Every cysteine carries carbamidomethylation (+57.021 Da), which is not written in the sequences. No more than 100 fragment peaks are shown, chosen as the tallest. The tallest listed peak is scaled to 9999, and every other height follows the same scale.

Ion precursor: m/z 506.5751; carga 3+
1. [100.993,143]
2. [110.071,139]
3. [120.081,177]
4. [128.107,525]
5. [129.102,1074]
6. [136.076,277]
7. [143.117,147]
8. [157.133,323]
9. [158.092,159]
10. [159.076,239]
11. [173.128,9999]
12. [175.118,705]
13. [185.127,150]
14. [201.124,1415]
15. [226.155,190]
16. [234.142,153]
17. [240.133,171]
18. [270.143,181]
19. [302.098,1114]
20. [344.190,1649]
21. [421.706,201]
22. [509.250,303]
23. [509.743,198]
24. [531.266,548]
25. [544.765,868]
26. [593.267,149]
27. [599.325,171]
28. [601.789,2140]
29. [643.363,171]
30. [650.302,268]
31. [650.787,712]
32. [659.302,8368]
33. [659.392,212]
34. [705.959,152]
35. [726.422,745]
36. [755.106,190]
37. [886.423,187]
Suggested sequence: SIDNANTDRPQMR - confident
Formula: C59H100N22O23S | Calculated monoisotopic mass: 1516.7052 Da | Error: -1.2 ppm | Intensity explained: 80% | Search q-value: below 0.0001 | Species: Liquorilactobacillus hordei | Neutral mass: 1516.703 Da
Interpreted peaks:
158.09	y_1-NH3
173.13	a_2
175.12	y_1
201.12	b_2
344.19	y_5++
509.25	y_8++
531.27	y_4
544.77	y_9++
593.27	y_10-NH3++
601.79	y_10++
650.30	y_11-H2O++
650.79	y_11-NH3++
659.30	y_11++
886.42	y_7-NH3

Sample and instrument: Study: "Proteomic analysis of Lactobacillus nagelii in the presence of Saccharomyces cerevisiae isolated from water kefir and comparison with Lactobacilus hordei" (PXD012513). Cultures TCA-precipitated, acetone washed, urea lysis with glass-bead disruption, DTT reduction, chloroacetamide alkylation, trypsin digestion, C18 desalting; nanoLC C18 120 min gradient on Q Exactive HF, data-dependent HCD, label-free. Conditions of this sample: organism: Liquorilactobacillus hordei; strain: TMW 1.1822; material: whole culture cells; treatment: none (single culture); time: 10 hour; medium: water kefir medium. The protease used was trypsin. Instrument = Q Exactive HF; fragmentation = HCD.